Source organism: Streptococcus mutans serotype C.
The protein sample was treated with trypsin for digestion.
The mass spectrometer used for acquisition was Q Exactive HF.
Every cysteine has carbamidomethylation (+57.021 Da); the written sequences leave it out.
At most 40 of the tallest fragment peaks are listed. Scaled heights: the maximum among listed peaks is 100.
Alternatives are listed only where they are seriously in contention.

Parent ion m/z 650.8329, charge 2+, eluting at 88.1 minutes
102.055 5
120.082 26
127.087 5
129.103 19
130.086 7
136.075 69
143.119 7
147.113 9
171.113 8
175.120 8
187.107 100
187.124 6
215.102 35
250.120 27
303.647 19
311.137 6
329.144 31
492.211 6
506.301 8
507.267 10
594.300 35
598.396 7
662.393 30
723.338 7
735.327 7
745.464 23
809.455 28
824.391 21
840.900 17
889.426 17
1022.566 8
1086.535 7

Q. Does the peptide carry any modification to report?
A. Yes, the following: oxidation on M8.

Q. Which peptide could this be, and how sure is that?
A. DVNYFGVM(+15.99)LVK - high, 99%

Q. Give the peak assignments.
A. Imm-F (120.082) | y1-H2O (129.103) | y1-NH3 (130.086) | Imm-Y (136.075) | y1 (147.113) | a2 (187.107) | b2 (215.102) | b3-H2O (311.137) | b3 (329.144) | b4 (492.211) | y4 (506.301) | y6-CH4SO (598.396) | y6 (662.393) | y7-CH4SO (745.464) | y7 (809.455) | y9-CH4SO (1022.566)

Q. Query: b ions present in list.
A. b2, b3 and b4.

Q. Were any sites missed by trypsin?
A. No missed sites.